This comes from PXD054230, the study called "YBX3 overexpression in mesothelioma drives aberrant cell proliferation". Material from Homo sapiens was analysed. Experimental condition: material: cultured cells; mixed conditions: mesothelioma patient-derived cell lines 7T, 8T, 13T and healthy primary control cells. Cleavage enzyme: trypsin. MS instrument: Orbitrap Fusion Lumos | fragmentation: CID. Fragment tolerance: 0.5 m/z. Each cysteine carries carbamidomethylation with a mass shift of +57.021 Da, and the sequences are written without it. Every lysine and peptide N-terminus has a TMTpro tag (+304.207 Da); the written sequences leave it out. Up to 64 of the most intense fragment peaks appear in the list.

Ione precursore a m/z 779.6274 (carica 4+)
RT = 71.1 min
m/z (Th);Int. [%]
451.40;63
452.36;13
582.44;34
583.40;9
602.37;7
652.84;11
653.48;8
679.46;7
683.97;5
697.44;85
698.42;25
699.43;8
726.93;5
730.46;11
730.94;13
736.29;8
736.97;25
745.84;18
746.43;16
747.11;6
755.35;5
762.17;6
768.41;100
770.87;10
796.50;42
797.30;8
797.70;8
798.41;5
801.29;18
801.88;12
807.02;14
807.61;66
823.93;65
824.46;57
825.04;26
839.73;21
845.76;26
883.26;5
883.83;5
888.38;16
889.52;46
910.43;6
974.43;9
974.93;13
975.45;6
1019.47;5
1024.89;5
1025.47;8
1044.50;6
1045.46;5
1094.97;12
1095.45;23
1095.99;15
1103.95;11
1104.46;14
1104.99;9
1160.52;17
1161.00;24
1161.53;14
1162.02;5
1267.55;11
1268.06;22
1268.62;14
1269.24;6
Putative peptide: HTQENCETWGVN[+0.9840]GETGTLVDMK (probable, 95%)
PTMs: deamidation on N12 | Molecular formula: C119[13C]14H209N31[15N]4O46S2 | Precursor error: -2.5 ppm | Share of listed intensity explained: 39% | Protein's organism: Homo sapiens
Fragment annotation: y3 (697.44) | b11 2+ (823.93) | y1 (451.40) | y4 (796.50) | y2 (582.44) | y3 isotope (698.42) | b18 2+ (1161.00) | b20 2+ (1268.06) | b9 2+ (745.84) | b17 2+ (1104.46) | y1 isotope (452.36) | b8 2+ (652.84) | b14 2+ (974.43) | y2 isotope (583.40) | y4 isotope (797.30) | y3-H2O (679.46) | b7 2+ (602.37) | b16-H2O 2+ (1044.50) | b15 2+ (1024.89)